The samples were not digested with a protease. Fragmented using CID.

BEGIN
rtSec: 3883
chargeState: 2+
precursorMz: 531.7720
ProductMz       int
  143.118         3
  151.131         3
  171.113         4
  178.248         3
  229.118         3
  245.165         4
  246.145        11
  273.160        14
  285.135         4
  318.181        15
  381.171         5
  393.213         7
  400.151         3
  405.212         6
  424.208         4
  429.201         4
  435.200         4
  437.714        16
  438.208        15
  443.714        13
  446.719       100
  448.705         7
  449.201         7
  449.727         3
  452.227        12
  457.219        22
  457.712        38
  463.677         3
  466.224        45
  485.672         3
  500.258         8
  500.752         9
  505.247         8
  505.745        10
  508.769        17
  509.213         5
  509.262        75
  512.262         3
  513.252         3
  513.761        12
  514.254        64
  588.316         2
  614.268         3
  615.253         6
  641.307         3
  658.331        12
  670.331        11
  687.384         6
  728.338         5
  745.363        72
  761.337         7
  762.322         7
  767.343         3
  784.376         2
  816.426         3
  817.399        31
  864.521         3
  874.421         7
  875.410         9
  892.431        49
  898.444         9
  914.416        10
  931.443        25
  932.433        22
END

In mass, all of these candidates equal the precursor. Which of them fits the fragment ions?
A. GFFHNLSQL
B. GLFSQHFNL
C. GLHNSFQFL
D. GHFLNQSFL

(B)

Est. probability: 0.99
Peak identities:
m/z 143.118: a2
m/z 171.113: b2
m/z 229.118: y2-NH3
m/z 246.145: y2
m/z 285.135: int. HF
m/z 318.181: b3
m/z 393.213: y3
m/z 405.212: b4
m/z 437.714: y7-H2O^2
m/z 438.208: y7-NH3^2
m/z 446.719: y7^2
m/z 457.219: b8-H2O^2
m/z 457.712: b8-NH3^2
m/z 466.224: b8^2
m/z 512.262: y4-H2O
m/z 641.307: y5-NH3
m/z 658.331: y5
m/z 670.331: b6
m/z 728.338: y6-NH3
m/z 745.363: y6
m/z 817.399: b7
m/z 874.421: y7-H2O
m/z 875.410: y7-NH3
m/z 892.431: y7
m/z 914.416: b8-NH3
m/z 931.443: b8